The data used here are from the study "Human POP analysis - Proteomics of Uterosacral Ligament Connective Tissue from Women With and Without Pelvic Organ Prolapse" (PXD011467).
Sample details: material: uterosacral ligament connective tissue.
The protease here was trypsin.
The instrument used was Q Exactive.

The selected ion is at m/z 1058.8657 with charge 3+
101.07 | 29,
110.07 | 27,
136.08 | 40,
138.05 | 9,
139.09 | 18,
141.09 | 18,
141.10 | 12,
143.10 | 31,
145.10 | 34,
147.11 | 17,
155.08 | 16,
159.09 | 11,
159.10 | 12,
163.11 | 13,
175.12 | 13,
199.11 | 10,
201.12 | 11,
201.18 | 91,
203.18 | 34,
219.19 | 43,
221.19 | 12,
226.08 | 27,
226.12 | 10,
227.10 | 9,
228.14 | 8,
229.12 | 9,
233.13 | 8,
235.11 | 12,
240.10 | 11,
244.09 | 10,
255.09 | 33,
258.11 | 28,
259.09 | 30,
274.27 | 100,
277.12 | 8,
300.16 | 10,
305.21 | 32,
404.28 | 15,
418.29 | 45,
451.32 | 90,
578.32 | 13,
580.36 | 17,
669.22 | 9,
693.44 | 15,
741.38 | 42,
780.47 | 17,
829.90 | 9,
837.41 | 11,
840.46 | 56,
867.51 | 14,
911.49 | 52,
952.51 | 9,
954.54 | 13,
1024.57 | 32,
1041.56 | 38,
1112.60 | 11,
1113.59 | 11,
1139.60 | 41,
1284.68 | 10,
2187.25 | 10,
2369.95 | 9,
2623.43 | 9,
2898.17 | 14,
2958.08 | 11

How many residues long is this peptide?
The peptide is 23 residues long.

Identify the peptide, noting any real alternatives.
[iTRAQ8plex]-LC[Carbamidomethyl]YVALDFEQEM[Oxidation]ATAASSSSLEK[iTRAQ8plex]
How sure: 0.99

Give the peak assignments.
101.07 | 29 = immonium Q,
110.07 | 27 = none,
136.08 | 40 = immonium Y,
138.05 | 9 = none,
139.09 | 18 = none,
141.09 | 18 = none,
141.10 | 12 = none,
143.10 | 31 = none,
145.10 | 34 = none,
147.11 | 17 = none,
155.08 | 16 = none,
159.09 | 11 = none,
159.10 | 12 = none,
163.11 | 13 = none,
175.12 | 13 = none,
199.11 | 10 = none,
201.12 | 11 = none,
201.18 | 91 = none,
203.18 | 34 = none,
219.19 | 43 = none,
221.19 | 12 = none,
226.08 | 27 = none,
226.12 | 10 = none,
227.10 | 9 = none,
228.14 | 8 = none,
229.12 | 9 = none,
233.13 | 8 = none,
235.11 | 12 = none,
240.10 | 11 = none,
244.09 | 10 = none,
255.09 | 33 = none,
258.11 | 28 = none,
259.09 | 30 = none,
274.27 | 100 = none,
277.12 | 8 = none,
300.16 | 10 = none,
305.21 | 32 = cleaved tag,
404.28 | 15 = none,
418.29 | 45 = b1,
451.32 | 90 = y1,
578.32 | 13 = b2,
580.36 | 17 = y2,
669.22 | 9 = none,
693.44 | 15 = y3,
741.38 | 42 = b3,
780.47 | 17 = y4,
829.90 | 9 = none,
837.41 | 11 = none,
840.46 | 56 = b4,
867.51 | 14 = y5,
911.49 | 52 = b5,
952.51 | 9 = none,
954.54 | 13 = y6,
1024.57 | 32 = b6,
1041.56 | 38 = y7,
1112.60 | 11 = y8,
1113.59 | 11 = none,
1139.60 | 41 = b7,
1284.68 | 10 = y10,
2187.25 | 10 = none,
2369.95 | 9 = none,
2623.43 | 9 = none,
2898.17 | 14 = none,
2958.08 | 11 = none

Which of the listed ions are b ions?
b1, b2, b3, b4, b5, b6 and b7.

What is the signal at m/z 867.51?
The ion y5 gives the peak at m/z 867.51; it corresponds to the last 5 residues (SSLEK), charge 1+.

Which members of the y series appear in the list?
y1, y2, y3, y4, y5, y6, y7, y8 and y10.